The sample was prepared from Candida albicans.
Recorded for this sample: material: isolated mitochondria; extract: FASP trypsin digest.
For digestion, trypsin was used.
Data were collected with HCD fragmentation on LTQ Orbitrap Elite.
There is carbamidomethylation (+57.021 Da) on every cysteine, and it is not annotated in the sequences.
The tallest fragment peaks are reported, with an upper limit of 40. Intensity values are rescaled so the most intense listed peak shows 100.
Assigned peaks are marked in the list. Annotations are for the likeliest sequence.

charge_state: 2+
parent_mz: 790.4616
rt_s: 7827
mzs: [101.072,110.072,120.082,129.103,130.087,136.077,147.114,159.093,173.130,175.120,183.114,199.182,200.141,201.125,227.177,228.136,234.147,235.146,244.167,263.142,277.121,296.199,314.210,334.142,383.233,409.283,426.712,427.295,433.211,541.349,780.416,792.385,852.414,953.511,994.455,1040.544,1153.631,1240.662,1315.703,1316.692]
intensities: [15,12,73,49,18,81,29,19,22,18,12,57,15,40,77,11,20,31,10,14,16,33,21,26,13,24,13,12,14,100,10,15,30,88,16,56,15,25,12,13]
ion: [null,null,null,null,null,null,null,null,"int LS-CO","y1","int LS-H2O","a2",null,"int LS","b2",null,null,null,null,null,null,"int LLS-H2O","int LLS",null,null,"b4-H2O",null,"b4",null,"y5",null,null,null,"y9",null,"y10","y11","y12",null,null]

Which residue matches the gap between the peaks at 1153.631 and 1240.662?
Difference 87.031, in line with serine (S) (residue mass 87.032).

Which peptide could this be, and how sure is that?
LLLSLSPAEDPLGVR
Chance of being right: 99%

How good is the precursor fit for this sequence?
Calc. m/z 790.4563, error +6.7 ppm.